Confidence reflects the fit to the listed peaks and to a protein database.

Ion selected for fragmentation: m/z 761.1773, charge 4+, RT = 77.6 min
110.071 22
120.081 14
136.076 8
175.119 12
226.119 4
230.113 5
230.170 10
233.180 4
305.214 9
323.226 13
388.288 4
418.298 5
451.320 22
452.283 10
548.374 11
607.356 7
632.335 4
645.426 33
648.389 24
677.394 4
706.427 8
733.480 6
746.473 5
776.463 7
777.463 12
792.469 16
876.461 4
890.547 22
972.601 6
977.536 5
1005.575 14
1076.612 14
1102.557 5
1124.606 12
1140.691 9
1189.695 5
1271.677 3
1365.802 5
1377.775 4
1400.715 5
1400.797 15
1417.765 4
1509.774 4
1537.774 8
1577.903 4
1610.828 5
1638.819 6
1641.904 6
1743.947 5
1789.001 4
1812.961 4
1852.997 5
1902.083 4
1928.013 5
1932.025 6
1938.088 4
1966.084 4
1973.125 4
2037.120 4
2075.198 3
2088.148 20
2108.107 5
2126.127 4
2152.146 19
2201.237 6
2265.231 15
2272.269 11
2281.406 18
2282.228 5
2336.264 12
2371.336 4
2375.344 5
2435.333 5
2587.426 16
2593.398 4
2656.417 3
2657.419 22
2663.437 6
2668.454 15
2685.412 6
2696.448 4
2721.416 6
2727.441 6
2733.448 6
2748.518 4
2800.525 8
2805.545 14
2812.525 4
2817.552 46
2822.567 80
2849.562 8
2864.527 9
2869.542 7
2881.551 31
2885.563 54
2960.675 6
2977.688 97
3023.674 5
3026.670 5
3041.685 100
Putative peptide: [+304.2071]-DRPFM[+15.9949]GGQK[+304.2071]PNLADLAVYGVLR (very strong)
Modifications: a TMTpro tag on the N-terminus, oxidation on M5 and a TMTpro tag on K9
Formula: C124[13C]14H223N33[15N]4O37S
Calculated mass: 3040.6777 Da
Matched intensity: 33%
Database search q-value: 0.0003
Fragment annotation: 120.081 [immonium F], 136.076 [immonium Y], 175.119 [y1], 305.214 [cleaved tag], 607.356 [y5], 706.427 [y6], 777.463 [y7], 890.547 [y8], 1005.575 [y9], 1076.612 [y10], 1124.606 [b15-17^2], 1189.695 [y11], 1400.797 [y13], 1577.903 [b9-64], 1641.904 [b9], 1789.001 [b11-64], 1852.997 [b11], 1902.083 [b12-64], 1938.088 [a12], 1966.084 [b12], 1973.125 [b13-64], 2037.120 [b13], 2075.198 [y17], 2088.148 [b14-64], 2152.146 [b14], 2201.237 [b15-64], 2265.231 [b15], 2272.269 [b16-64], 2336.264 [b16], 2371.336 [b17-64], 2435.333 [b17], 2849.562 [b21-18], 3041.685 [p]

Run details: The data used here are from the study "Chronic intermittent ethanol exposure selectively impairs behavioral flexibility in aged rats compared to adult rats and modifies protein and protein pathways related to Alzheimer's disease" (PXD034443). Material from Rattus norvegicus was analysed. Recorded for this sample: material: hippocampus; time: young adult (8 weeks old at start); tmt mix: ethanol gavage and water gavage rats; fraction: 15. Enzymatic digestion was performed using trypsin. Instrument = Q Exactive HF.